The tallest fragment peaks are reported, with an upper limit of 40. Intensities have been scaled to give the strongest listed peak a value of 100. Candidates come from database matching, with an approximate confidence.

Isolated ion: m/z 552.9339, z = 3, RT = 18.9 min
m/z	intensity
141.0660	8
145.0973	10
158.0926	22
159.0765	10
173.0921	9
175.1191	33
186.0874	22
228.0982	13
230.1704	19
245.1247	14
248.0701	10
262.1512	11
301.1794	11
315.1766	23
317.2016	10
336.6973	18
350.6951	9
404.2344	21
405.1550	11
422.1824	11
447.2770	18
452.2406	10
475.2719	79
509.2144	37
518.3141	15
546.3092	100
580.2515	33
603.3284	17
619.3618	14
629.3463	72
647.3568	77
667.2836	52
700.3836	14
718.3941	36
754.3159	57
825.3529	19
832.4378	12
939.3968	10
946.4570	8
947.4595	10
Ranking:
1) (+229.16)-SSAATANASSASC(+57.02)SR | very high, 99%
Modified residues: a TMT 6/10/11-plex tag on the N-terminus and carbamidomethylation on C13
Monoisotopic mass: 1655.7736 Da
Intensity explained: 88%
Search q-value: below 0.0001
Neutral mass: 1655.780 Da
Fragment assignments:
y1 +R: 175.12
y2 +S: 262.15
y3 +C(+57.02): 422.18
y4 +S: 509.21
y5 +A: 580.25
y6 +S: 667.28
y7 +S: 754.32
y8 +A: 825.35
y9 +N: 939.40
b1 +(+229.16)-S: 317.20
b2 +S: 404.23
b3 +A: 475.27
b4 +A: 546.31
b5 +T: 647.36
b6 +A: 718.39
b7 +N: 832.44
y1-NH3: 158.09
y2-NH3: 245.12
y3-NH3: 405.16
b5-H2O: 629.35
b6-H2O: 700.38
a3: 447.28
a4: 518.31
a5: 619.36
internal-SA-H2O: 141.07
internal-AT-CO: 145.10
internal-SA: 159.08
internal-AT: 173.09
internal-AN: 186.09
internal-SC(+57.02): 248.07
cleaved tag: 230.17

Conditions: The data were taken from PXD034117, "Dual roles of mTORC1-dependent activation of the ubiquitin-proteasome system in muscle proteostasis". Organism: Mus musculus. Recorded for this sample: material: skeletal muscle. Cleaved with trypsin. Spectra were acquired on Q Exactive HF.